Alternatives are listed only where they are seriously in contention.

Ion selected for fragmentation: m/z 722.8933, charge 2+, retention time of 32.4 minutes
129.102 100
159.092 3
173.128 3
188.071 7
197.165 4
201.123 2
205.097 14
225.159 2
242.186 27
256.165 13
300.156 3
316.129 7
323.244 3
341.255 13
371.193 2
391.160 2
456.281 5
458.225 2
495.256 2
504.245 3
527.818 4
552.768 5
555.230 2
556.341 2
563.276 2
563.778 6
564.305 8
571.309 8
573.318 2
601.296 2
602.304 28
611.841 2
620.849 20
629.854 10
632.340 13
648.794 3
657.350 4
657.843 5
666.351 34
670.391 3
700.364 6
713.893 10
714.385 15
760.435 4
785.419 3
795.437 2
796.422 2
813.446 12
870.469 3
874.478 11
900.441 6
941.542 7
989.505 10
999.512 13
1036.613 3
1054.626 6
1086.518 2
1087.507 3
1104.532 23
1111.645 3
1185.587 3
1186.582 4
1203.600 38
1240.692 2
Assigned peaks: 205.097 is y1+; 391.160 is y3+; 504.245 is y4+; 632.340 is y5+; 760.435 is y6+; 874.478 is y7+; 989.505 is y8+; 495.256 is y8++; 1104.532 is y9+; 552.768 is y9++; 1203.600 is y10+; 602.304 is y10++; 666.351 is y11++; 242.186 is b2+; 341.255 is b3+; 456.281 is b4+; 571.309 is b5+; 813.446 is b7+; 941.542 is b8+; 1054.626 is b9+; 527.818 is b9++; 1111.645 is b10+; 1240.692 is b11+; 620.849 is b11++; 316.129 is y2-H2O+; 1086.518 is y9-H2O+; 1087.507 is y9-NH3+; 1185.587 is y10-H2O+; 1186.582 is y10-NH3+; 657.350 is y11-H2O++; 657.843 is y11-NH3++; 225.159 is b2-NH3+; 323.244 is b3-H2O+; 795.437 is b7-H2O+; 796.422 is b7-NH3+; 1036.613 is b9-H2O+; 611.841 is b11-H2O++; 713.893 is precursor-H2O++; 714.385 is precursor-NH3++; 300.156 is int LGE; 458.225 is int KVDD; 159.092 is imm. W
Best candidate: IKVDDNKKLGEW
Conf.: 0.99
Lower-ranked matches: nothing close
Modifications: none
Calculated monoisotopic mass: 1443.7722 Da
Error: -0.1 ppm
Cleavages seen: 11 of 11
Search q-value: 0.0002
From protein: Small ribosomal subunit protein eS12 (RPS12, P25398)
Measured neutral mass: 1443.772 Da

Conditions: Species of origin: Homo sapiens. Conditions of this sample: strain: HEK 293T; extract: chymotrypsin digest. Protease: chymotrypsin. The measurements used Q Exactive as the mass spectrometer and HCD for fragmentation.